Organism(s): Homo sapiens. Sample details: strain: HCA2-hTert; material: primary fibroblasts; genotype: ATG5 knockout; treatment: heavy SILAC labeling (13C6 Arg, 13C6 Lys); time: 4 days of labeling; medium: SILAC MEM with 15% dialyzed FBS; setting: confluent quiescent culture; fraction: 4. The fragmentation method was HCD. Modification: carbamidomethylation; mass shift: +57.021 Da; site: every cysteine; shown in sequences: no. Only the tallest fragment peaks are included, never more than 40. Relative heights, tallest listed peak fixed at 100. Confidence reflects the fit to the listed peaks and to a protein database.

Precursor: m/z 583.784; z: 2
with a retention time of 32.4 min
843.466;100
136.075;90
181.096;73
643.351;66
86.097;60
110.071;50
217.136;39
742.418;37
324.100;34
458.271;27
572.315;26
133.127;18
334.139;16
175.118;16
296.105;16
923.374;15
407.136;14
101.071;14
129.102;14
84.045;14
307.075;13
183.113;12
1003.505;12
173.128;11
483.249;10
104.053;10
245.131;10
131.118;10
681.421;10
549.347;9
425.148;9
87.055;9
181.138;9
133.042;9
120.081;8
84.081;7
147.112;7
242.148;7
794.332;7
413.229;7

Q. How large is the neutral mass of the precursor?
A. Neutral mass: 1165.553 Da; formula: (m/z − 1.00728) × 2.

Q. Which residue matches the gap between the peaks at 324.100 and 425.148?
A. The peaks are 101.048 apart, matching threonine (T) with residue mass 101.048.

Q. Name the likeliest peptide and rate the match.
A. YCTVANPVSR [almost certain]

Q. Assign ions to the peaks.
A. y1 (175.12); y4 (458.27); y5 (572.32); y6 (643.35); y7 (742.42); y8 (843.47); y9 (1003.51); b2 (324.10); b3 (425.15); y8-H2O++ (413.23); b3-H2O (407.14); a2 (296.11); imm(N) (87.06); imm(C(cam)) (133.04); imm(Y) (136.08)

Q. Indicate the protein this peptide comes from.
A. Major vault protein (MVP, Q14764), residues 58 to 67.

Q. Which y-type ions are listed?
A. y1, y4, y5, y6, y7, y8 and y9.

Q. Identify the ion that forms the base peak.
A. At m/z 843.466 the ion is y8, which denotes the last 8 residues (TVANPVSR), charge 1+.

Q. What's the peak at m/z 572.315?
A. The ion at m/z 572.315 is y5, corresponding to the last 5 residues (NPVSR), charge 1+.